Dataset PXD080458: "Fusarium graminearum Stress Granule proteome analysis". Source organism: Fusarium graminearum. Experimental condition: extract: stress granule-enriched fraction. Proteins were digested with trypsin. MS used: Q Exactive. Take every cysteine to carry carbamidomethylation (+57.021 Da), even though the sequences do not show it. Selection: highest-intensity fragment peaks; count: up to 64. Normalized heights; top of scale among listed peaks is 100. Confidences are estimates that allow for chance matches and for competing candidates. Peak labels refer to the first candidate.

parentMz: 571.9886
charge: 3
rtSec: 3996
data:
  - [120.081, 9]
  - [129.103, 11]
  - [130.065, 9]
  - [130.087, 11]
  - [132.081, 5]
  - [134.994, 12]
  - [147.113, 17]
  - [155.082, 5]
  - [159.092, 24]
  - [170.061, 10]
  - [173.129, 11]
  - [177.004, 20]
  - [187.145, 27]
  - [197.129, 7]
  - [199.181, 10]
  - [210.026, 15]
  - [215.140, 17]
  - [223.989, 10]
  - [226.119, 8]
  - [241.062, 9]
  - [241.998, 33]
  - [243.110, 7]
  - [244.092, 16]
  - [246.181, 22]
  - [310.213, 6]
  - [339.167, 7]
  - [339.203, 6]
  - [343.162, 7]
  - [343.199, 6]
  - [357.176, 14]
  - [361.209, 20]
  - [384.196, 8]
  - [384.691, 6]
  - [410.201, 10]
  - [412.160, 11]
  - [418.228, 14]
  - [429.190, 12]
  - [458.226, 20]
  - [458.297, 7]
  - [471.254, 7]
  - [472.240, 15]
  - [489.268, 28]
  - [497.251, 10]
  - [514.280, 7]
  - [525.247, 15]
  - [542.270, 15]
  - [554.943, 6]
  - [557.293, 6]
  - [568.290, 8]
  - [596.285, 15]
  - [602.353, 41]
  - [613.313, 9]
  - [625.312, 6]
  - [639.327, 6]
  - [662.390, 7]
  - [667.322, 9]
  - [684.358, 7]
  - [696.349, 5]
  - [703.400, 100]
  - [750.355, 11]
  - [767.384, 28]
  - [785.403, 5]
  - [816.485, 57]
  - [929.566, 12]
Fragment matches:
mz,ion
147.11,y1+
246.18,y2+
361.21,y3+
489.27,y4+
602.35,y5+
703.40,y6+
816.49,y7+
929.57,y8+
429.19,b4+
542.27,b5+
613.31,b6+
785.40,b8+
129.10,y1-H2O+
130.09,y1-NH3+
343.20,y3-H2O+
471.25,y4-H2O+
472.24,y4-NH3+
412.16,b4-NH3+
525.25,b5-NH3+
596.29,b6-NH3+
667.32,b7-NH3+
767.38,b8-H2O+
514.28,a5+
187.15,internal-TL-CO
197.13,internal-TL-H2O
215.14,internal-TL
243.11,internal-GNA
244.09,internal-QD
343.16,internal-QDV
357.18,internal-LQD
458.23,internal-TLQD
159.09,W immonium
Peptide call: WGNALAATLITLQDVK
Probability correct: 0.99
Mods: none
Calculated monoisotopic mass: 1712.9461 Da
Matched intensity: 67%
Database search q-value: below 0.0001
Measured neutral mass: 1712.944 Da